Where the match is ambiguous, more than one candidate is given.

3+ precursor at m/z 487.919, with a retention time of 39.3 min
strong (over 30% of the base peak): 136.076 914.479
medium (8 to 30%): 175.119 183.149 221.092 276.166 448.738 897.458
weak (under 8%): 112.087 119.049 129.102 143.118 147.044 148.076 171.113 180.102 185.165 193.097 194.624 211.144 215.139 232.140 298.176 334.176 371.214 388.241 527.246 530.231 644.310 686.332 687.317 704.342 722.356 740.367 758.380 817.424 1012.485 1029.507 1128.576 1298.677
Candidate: YGIVDPISNDGRR
Conf.: 99%
Next best: none found
Mods: none | Elemental formula: C62H100N20O21 | Share of listed intensity explained: 83% | Cleavages seen: 9 of 12 | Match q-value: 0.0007 | Observed mass: 1460.735 Da
Marked peaks: 914.479 y8+ | 136.076 Imm-Y | 183.149 int. PI-CO | 175.119 y1+ | 897.458 y8-NH3+ | 221.092 b2+ | 448.738 y8-H2O++ | 687.317 y6-NH3+ | 704.342 y6+ | 388.241 y3+ | 143.118 int. GI-CO | 211.144 int. PI | 817.424 y7+ | 527.246 int. PISND | 193.097 a2+ | 194.624 y3++ | 112.087 Imm-R-NH3 | 1128.576 y10+ | 1298.677 y12+ | 1029.507 y9+ | 686.332 y6-H2O+ | 1012.485 y9-NH3+ | 171.113 int. GI | 371.214 y3-NH3+ | 334.176 b3+ | 298.176 int. PIS

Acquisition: The specimen is from Priestia megaterium NBRC 15308 = ATCC 14581. The proteins underwent trypsin digestion. The instrument was Q Exactive.